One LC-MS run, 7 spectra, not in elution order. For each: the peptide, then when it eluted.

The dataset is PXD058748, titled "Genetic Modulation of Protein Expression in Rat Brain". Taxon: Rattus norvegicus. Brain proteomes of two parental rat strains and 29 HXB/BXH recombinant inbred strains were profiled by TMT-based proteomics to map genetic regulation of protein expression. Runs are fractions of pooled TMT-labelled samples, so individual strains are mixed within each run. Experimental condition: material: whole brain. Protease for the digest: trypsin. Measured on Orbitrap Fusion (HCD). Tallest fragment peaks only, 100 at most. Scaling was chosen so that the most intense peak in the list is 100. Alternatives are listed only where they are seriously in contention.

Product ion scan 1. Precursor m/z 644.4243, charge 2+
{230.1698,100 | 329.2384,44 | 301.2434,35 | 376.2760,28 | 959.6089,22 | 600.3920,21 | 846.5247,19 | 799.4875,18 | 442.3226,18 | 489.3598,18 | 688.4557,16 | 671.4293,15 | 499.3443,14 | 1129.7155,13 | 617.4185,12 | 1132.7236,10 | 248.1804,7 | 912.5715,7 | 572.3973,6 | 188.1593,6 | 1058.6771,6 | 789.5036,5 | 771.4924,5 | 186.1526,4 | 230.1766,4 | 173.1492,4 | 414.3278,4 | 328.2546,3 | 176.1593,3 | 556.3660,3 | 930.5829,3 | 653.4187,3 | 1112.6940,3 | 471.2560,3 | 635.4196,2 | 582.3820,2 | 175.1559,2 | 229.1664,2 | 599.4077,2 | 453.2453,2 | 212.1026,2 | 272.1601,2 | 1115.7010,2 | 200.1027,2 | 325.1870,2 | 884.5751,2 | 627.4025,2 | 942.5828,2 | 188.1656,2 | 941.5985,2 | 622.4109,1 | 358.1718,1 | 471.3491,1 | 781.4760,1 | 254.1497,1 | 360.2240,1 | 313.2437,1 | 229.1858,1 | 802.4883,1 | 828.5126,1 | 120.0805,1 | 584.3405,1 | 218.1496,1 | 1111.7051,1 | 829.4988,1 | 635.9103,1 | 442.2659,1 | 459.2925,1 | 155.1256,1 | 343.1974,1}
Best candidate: [+229.1629]-VLGTAQLK[+229.1629]
ID confidence: high
Ion assignments:
* 200.1027 = int(AQ)
* 230.1698 = tag ion
* 254.1497 = int(LGT-H2O)
* 272.1601 = int(LGT)
* 301.2434 = a1
* 329.2384 = b1
* 343.1974 = int(LGTA)
* 358.1718 = int(GTAQ)
* 376.2760 = y1
* 414.3278 = a2
* 442.3226 = b2
* 471.3491 = a3
* 489.3598 = y2
* 499.3443 = b3
* 572.3973 = a4
* 582.3820 = b4-H2O
* 599.4077 = y3-H2O
* 600.3920 = b4
* 617.4185 = y3
* 635.4196 = prec-H2O++
* 635.9103 = prec-NH3++
* 653.4187 = b5-H2O
* 671.4293 = b5
* 688.4557 = y4
* 771.4924 = y5-H2O
* 781.4760 = b6-H2O
* 789.5036 = y5
* 799.4875 = b6
* 828.5126 = y6-H2O
* 829.4988 = y6-NH3
* 846.5247 = y6
* 884.5751 = a7
* 912.5715 = b7
* 941.5985 = y7-H2O
* 942.5828 = y7-NH3
* 959.6089 = y7
Recorded at 31.2 min

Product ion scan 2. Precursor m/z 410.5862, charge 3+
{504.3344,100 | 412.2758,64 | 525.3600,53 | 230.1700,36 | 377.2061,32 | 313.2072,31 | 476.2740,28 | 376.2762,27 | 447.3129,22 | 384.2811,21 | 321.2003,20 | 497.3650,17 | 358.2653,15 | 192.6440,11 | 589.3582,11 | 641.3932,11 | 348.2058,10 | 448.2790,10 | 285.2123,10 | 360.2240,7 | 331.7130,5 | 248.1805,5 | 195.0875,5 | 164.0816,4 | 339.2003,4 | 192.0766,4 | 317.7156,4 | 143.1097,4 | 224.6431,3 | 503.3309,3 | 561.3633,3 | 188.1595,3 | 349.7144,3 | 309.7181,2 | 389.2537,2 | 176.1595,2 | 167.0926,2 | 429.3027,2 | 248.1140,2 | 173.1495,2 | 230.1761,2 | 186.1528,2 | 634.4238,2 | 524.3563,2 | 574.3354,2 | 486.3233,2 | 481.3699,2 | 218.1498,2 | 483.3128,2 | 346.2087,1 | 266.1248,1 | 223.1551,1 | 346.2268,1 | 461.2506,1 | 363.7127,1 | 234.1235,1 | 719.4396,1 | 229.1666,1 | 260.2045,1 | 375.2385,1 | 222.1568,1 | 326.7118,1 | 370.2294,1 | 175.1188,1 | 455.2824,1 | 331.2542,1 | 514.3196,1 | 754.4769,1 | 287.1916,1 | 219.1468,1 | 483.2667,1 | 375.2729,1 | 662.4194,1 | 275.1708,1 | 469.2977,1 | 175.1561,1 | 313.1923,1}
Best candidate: [+229.1629]-M[+15.9949]VLHGAK[+229.1629]
ID confidence: high
Ion assignments:
* 167.0926 = int(HG-CO)
* 195.0875 = int(HG)
* 230.1700 = tag ion
* 266.1248 = int(HGA)
* 321.2003 = y4++
* 358.2653 = y1-H2O
* 363.7127 = b4++
* 376.2762 = y1
* 377.2061 = b1
* 389.2537 = prec-CH4SO+++
* 412.2758 = b2-CH4SO
* 429.3027 = y2-H2O
* 447.3129 = y2
* 448.2790 = a2
* 476.2740 = b2
* 486.3233 = y3-H2O
* 504.3344 = y3
* 525.3600 = b3-CH4SO
* 561.3633 = a3
* 589.3582 = b3
* 641.3932 = y4
* 662.4194 = b4-CH4SO
* 719.4396 = b5-CH4SO
* 754.4769 = y5
Recorded at 13.3 min

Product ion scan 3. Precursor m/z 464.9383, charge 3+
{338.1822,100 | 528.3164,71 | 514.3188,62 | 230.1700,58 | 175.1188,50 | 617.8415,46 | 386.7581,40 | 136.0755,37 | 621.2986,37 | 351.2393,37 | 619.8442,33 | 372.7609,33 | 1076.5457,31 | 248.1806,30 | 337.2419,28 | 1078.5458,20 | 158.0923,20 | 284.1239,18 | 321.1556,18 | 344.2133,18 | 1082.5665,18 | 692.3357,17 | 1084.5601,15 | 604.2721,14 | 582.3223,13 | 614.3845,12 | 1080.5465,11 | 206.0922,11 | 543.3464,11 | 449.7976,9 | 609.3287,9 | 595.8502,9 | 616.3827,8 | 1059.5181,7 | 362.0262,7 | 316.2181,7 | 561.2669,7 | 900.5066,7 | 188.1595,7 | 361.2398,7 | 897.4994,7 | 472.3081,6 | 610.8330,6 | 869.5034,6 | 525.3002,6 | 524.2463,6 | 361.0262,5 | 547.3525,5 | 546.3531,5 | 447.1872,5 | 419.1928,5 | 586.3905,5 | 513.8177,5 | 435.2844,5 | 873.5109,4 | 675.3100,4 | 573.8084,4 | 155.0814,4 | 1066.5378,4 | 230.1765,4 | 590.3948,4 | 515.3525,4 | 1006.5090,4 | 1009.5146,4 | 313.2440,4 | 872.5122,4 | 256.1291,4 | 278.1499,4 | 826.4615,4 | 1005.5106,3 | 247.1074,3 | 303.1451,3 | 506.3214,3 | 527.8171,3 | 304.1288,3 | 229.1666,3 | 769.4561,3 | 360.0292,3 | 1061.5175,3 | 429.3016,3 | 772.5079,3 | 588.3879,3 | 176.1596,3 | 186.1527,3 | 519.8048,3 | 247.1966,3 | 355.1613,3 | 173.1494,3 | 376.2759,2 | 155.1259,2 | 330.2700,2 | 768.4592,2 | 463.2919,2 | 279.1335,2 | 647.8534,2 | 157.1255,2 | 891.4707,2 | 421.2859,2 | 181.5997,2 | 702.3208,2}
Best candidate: [+229.1629]-NK[+229.1629]APGEYR
ID confidence: high
Ion assignments:
* 136.0755 = Y immonium
* 155.0814 = int(PG)
* 158.0923 = y1-NH3
* 175.1188 = y1
* 230.1700 = tag ion
* 284.1239 = int(PGE)
* 316.2181 = a1
* 321.1556 = y2-NH3
* 338.1822 = y2
* 344.2133 = b1
* 351.2393 = b2++
* 355.1613 = int(APGE)
* 386.7581 = b3++
* 429.3016 = int(K[+229.1629]A)
* 435.2844 = b4++
* 447.1872 = int(PGEY)
* 519.8048 = b6-NH3++
* 524.2463 = y4
* 525.3002 = y7++
* 528.3164 = b6++
* 604.2721 = y5-NH3
* 621.2986 = y5
* 675.3100 = y6-NH3
* 692.3357 = y6
* 772.5079 = b3
Recorded at 11.7 min

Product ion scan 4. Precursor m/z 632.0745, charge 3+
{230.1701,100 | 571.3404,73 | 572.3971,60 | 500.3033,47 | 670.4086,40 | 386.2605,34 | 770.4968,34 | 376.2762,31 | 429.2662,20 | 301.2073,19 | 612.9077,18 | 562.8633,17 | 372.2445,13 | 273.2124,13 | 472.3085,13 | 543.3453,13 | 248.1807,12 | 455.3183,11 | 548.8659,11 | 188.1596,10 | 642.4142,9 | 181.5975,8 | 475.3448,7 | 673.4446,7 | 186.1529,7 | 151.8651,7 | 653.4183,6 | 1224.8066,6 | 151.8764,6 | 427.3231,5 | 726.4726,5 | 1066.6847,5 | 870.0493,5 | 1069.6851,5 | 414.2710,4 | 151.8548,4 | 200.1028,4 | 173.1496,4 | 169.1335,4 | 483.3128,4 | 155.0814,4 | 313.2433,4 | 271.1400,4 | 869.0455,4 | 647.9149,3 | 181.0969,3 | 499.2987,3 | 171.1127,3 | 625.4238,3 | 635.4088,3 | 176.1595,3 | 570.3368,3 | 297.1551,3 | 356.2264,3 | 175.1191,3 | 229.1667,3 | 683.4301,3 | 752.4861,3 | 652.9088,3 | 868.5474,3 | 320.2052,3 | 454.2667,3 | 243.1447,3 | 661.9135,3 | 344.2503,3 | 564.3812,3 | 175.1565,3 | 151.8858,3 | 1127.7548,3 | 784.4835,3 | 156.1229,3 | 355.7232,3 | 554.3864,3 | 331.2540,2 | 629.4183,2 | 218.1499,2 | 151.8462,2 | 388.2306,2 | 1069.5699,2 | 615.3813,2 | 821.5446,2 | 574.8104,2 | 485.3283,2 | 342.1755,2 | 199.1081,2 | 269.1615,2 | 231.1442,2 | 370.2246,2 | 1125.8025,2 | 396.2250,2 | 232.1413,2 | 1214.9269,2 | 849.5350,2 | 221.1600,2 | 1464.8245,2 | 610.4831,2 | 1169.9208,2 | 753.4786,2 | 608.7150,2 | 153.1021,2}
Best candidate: [+229.1629]-AAGAAVPK[+229.1629]PTPVK[+229.1629]
ID confidence: high
Ion assignments:
* 171.1127 = int(AV)
* 181.0969 = int(PT-H2O)
* 199.1081 = int(PT)
* 200.1028 = int(AGA)
* 230.1701 = tag ion
* 271.1400 = int(AGAA)
* 273.2124 = a1
* 301.2073 = b1
* 344.2503 = a2
* 372.2445 = b2
* 376.2762 = y1
* 427.3231 = int(PK[+229.1629]-CO)
* 429.2662 = b3
* 455.3183 = int(PK[+229.1629])
* 472.3085 = a4
* 475.3448 = y2
* 500.3033 = b4
* 543.3453 = a5
* 554.3864 = y3-H2O
* 562.8633 = b8++
* 564.3812 = y6++
* 571.3404 = b5
* 572.3971 = y3
* 612.9077 = y7++
* 625.4238 = int(AVPK[+229.1629])
* 642.4142 = a6
* 652.9088 = b10-H2O++
* 653.4183 = int(PK[+229.1629]PT)
* 661.9135 = b10++
* 670.4086 = b6
* 673.4446 = y4
* 752.4861 = y5-H2O
* 770.4968 = y5
* 849.5350 = int(PK[+229.1629]PTPV)
* 1127.7548 = y6
* 1224.8066 = y7
Recorded at 22.9 min

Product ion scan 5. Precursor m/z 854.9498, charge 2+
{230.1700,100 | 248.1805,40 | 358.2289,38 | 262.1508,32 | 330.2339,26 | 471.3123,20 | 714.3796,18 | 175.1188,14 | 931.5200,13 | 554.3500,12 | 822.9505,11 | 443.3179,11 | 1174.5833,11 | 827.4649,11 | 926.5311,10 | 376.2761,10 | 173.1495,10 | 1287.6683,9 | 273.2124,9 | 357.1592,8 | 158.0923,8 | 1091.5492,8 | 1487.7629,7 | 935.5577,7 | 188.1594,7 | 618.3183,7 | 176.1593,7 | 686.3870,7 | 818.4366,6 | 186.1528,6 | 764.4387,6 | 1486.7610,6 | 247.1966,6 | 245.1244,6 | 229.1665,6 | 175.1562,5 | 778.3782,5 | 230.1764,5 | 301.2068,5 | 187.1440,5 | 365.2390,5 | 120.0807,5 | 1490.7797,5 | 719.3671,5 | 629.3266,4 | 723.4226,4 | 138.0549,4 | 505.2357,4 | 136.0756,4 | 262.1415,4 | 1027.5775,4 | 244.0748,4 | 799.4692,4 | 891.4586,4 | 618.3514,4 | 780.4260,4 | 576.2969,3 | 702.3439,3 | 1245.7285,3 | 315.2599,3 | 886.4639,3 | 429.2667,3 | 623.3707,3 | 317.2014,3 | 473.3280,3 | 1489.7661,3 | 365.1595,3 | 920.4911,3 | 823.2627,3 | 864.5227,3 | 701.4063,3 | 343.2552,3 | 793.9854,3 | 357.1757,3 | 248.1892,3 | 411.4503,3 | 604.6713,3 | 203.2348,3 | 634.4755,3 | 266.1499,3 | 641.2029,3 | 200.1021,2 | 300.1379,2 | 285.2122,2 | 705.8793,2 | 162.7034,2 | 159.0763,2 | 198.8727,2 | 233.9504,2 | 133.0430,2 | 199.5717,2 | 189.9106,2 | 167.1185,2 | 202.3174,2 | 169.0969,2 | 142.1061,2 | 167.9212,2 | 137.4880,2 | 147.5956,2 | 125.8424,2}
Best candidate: [+229.1629]-QLM[+15.9949]C[+57.0215]IVTLGGESR
ID confidence: high
Ion assignments:
* 133.0430 = C(cam) immonium
* 158.0923 = y1-NH3
* 175.1188 = y1
* 230.1700 = tag ion
* 245.1244 = y2-NH3
* 262.1508 = y2
* 330.2339 = a1
* 357.1757 = int(LGGE)
* 358.2289 = b1
* 443.3179 = a2
* 471.3123 = b2
* 505.2357 = y5
* 554.3500 = b3-CH4SO
* 618.3183 = y6
* 618.3514 = b3
* 702.3439 = y7-NH3
* 714.3796 = b4-CH4SO
* 719.3671 = y7
* 778.3782 = b4
* 818.4366 = y8
* 822.9505 = prec-CH4SO++
* 827.4649 = b5-CH4SO
* 891.4586 = b5
* 926.5311 = b6-CH4SO
* 931.5200 = y9
* 1027.5775 = b7-CH4SO
* 1091.5492 = y10
* 1174.5833 = y11-CH4SO
* 1287.6683 = y12-CH4SO
Recorded at 36.5 min

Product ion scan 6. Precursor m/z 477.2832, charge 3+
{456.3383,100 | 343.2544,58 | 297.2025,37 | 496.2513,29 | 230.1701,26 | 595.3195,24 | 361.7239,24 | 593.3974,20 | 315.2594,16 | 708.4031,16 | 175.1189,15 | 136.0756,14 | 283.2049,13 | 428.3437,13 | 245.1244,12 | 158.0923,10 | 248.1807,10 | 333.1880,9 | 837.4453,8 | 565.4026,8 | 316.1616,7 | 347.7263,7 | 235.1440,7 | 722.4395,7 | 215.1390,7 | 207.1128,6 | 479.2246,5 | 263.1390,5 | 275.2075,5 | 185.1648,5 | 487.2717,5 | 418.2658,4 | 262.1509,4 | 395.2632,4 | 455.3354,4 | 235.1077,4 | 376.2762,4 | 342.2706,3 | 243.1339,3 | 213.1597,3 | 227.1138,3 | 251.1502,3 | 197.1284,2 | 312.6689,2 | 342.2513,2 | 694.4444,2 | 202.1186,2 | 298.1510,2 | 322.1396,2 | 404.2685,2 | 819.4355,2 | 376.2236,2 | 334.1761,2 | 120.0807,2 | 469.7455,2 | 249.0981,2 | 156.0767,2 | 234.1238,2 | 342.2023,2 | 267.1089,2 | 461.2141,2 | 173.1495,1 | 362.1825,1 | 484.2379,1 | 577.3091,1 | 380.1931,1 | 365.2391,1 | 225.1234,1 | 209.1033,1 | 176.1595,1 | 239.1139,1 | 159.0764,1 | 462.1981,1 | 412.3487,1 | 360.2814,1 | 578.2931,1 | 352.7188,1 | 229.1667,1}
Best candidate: [+229.1629]-LLHELVYASR
ID confidence: high
Ion assignments:
* 136.0756 = Y immonium
* 158.0923 = y1-NH3
* 159.0764 = int(AS)
* 175.1189 = y1
* 185.1648 = int(LV-CO)
* 207.1128 = int(YA-CO)
* 213.1597 = int(LV)
* 215.1390 = int(EL-CO)
* 225.1234 = int(EL-H2O)
* 230.1701 = tag ion
* 235.1077 = int(YA)
* 235.1440 = int(VY-CO)
* 239.1139 = int(HE-CO)
* 243.1339 = int(EL)
* 245.1244 = y2-NH3
* 249.0981 = int(HE-H2O)
* 251.1502 = int(LH)
* 262.1509 = y2
* 263.1390 = int(VY)
* 267.1089 = int(HE)
* 297.2025 = b3++
* 315.2594 = a1
* 316.1616 = y3-NH3
* 322.1396 = int(YAS)
* 333.1880 = y3
* 334.1761 = int(VYA)
* 342.2023 = int(ELV)
* 343.2544 = b1
* 352.7188 = b4-H2O++
* 361.7239 = b4++
* 362.1825 = int(LHE-H2O)
* 376.2236 = int(LVY)
* 380.1931 = int(LHE)
* 418.2658 = b5++
* 428.3437 = a2
* 456.3383 = b2
* 479.2246 = y4-NH3
* 496.2513 = y4
* 565.4026 = a3
* 577.3091 = y5-H2O
* 578.2931 = y5-NH3
* 593.3974 = b3
* 595.3195 = y5
* 694.4444 = a4
* 708.4031 = y6
* 722.4395 = b4
* 819.4355 = y7-H2O
* 837.4453 = y7
Recorded at 35.7 min

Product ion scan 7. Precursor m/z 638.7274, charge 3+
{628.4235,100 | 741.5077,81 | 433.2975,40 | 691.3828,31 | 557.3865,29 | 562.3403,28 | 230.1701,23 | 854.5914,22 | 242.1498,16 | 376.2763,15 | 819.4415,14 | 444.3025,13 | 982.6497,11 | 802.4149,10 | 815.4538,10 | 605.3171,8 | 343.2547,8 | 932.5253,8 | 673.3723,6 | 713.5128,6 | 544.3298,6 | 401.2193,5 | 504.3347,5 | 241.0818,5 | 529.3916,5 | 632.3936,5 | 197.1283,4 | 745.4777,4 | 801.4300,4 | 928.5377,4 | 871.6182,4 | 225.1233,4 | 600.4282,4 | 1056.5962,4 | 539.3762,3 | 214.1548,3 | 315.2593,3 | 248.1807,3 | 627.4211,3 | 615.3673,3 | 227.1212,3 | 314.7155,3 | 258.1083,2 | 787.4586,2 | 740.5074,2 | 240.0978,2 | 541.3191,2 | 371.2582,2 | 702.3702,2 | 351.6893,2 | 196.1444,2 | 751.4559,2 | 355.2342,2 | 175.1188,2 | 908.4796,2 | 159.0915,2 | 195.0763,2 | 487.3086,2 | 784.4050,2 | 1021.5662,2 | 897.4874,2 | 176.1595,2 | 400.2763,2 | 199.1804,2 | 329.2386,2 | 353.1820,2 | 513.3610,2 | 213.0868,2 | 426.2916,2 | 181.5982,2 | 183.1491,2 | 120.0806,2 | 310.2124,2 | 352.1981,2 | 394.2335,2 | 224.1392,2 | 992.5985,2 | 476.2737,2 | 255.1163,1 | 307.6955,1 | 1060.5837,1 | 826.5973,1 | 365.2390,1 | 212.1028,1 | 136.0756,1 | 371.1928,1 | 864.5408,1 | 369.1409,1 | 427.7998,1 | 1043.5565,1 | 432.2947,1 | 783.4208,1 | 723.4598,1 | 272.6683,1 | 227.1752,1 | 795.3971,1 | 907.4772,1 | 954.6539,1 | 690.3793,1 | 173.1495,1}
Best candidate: [+229.1629]-ITIAILQLQEEGK[+229.1629]
ID confidence: high
Ion assignments:
* 199.1804 = int(IL-CO)
* 214.1548 = int(LQ-CO)
* 227.1752 = int(IL)
* 230.1701 = tag ion
* 240.0978 = int(QE-H2O)
* 242.1498 = int(LQ)
* 258.1083 = int(QE)
* 272.6683 = y3-H2O++
* 315.2593 = a1
* 343.2547 = b1
* 353.1820 = int(LQE-H2O)
* 355.2342 = int(ILQ)
* 371.1928 = int(LQE)
* 376.2763 = y1
* 401.2193 = y5-H2O++
* 426.2916 = b2-H2O
* 433.2975 = y2
* 444.3025 = b2
* 529.3916 = a3
* 539.3762 = b3-H2O
* 544.3298 = y3-H2O
* 557.3865 = b3
* 562.3403 = y3
* 600.4282 = a4
* 628.4235 = b4
* 673.3723 = y4-H2O
* 691.3828 = y4
* 713.5128 = a5
* 741.5077 = b5
* 801.4300 = y5-H2O
* 802.4149 = y5-NH3
* 819.4415 = y5
* 826.5973 = a6
* 854.5914 = b6
* 932.5253 = y6
* 954.6539 = a7
* 982.6497 = b7
* 1043.5565 = y7-NH3
* 1060.5837 = y7
Recorded at 54.2 min